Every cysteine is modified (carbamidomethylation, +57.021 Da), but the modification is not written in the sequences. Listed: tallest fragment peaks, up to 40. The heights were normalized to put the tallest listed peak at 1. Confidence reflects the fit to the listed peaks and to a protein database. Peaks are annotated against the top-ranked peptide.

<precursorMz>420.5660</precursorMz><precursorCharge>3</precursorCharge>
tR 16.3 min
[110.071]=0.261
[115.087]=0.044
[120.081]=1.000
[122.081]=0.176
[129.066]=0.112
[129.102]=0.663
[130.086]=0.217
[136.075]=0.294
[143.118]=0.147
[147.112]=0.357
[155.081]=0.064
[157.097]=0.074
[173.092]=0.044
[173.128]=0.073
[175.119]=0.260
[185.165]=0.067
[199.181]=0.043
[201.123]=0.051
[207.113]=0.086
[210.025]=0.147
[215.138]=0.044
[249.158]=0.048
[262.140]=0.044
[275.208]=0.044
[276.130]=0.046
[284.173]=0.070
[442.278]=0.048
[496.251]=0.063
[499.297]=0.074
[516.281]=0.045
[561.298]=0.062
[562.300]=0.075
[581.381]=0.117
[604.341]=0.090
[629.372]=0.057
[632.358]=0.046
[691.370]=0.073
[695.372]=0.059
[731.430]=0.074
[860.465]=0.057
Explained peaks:
129.102 → a2
130.086 → y1-NH3
147.112 → y1
157.097 → b2
262.140 → y2
632.358 → y5
731.430 → y6
860.465 → y7
Putative peptide: VGAATEVELKDK
Reliability: firm
Modified residues: none
Explained intensity: 28%
Bond coverage: 6 of 11
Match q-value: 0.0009

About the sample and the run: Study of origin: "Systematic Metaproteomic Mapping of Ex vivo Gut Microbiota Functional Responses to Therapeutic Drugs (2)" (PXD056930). Recorded for this sample: organism: human gut metagenome; material: feces (ex vivo cultured gut microbiota). For digestion, trypsin was used. Instrument: Orbitrap Exploris 480, HCD.